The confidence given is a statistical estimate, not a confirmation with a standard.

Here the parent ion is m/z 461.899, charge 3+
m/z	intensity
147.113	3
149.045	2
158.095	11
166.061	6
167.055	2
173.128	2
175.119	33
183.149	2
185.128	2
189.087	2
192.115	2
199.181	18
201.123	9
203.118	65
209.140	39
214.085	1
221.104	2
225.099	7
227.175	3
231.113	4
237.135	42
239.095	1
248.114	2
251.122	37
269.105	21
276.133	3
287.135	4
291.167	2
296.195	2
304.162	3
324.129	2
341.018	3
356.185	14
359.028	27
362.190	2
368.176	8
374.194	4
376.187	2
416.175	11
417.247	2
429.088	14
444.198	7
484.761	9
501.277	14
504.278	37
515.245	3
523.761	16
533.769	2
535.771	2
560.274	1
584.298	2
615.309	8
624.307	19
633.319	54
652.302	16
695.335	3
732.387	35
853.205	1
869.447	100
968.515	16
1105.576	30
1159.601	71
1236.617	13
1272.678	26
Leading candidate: FMHVHVESIER
Probability: 99%
Lower-ranked matches: n/a
Calculated mass: 1382.6765 Da
Matched intensity: 61%
Cleavages seen: 10 of 10
Protein: Nuclear anchorage protein 1 (anc-1, Q9N4M4)
Residues: 8280-8290
Taxon: Caenorhabditis elegans
Residues the ladder does not order: none
Fragment matches:
173.128 → SI-CO internal
175.119 → y(1)
201.123 → SI internal
209.140 → HV-CO internal
237.135 → HV internal
251.122 → a(2)
269.105 → MH internal
287.135 → y(2)-NH3
304.162 → y(2)
368.176 → MHV internal
374.194 → HVH internal
376.187 → b(6) 2+
416.175 → b(3)
417.247 → y(3)
484.761 → y(8) 2+
504.278 → y(4)
515.245 → b(4)
615.309 → y(5)-H2O
624.307 → a(5)
633.319 → y(5)
652.302 → b(5)
732.387 → y(6)
869.447 → y(7)
968.515 → y(8)
1105.576 → y(9)
1236.617 → y(10)

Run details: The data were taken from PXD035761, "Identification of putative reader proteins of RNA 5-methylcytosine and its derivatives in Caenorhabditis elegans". The sample was taken from Caenorhabditis elegans. Conditions of this sample: material: whole worm lysate, RNA bait pulldown; time: gravid adult; medium: NGM plates with E. coli HB101. Protein cleavage by trypsin. The experiment used Q Exactive as its mass spectrometer. Peaks come from MaxQuant's processed lists, in which most multiply charged fragments are given as 1+.